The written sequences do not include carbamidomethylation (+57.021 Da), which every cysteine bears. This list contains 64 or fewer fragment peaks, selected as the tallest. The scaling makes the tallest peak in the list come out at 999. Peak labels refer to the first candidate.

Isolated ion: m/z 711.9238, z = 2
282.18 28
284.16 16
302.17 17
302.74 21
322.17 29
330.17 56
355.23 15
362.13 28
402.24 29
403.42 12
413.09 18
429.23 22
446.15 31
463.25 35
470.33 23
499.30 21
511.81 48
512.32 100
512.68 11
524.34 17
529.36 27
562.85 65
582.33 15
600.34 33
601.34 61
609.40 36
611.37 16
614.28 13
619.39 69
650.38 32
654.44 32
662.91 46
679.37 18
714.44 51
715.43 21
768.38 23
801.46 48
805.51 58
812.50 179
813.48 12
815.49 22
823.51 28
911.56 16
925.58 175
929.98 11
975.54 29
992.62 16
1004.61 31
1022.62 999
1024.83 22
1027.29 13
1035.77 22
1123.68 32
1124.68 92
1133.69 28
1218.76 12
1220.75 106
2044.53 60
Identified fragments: 282.18 = b3-H2O; 284.16 = internal-SLT-H2O; 302.17 = internal-SLT; 511.81 = y9^2; 582.33 = y5-H2O; 600.34 = y5; 611.37 = b6; 805.51 = b8-H2O; 812.50 = y7; 823.51 = b8; 925.58 = y8; 1004.61 = y9-H2O; 1022.62 = y9; 1123.68 = y10; 1133.69 = b11-H2O; 1218.76 = y11-H2O
Possible peptides:
1. VSLTPLVISQLPR, probability 85%
Modifications: none; Molecular formula: C65H115N17O18; Cleavages seen: 5 of 12; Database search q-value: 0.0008; Taxon: Periconia digitata; Specificity: one end was not made by the enzyme

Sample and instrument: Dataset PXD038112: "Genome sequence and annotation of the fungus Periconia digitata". Organism of origin: Periconia digitata. Sample conditions: strain: Y3 (CNCM I-4278); material: mycelium. Digested with trypsin. The mass spectrometer was timsTOF Pro.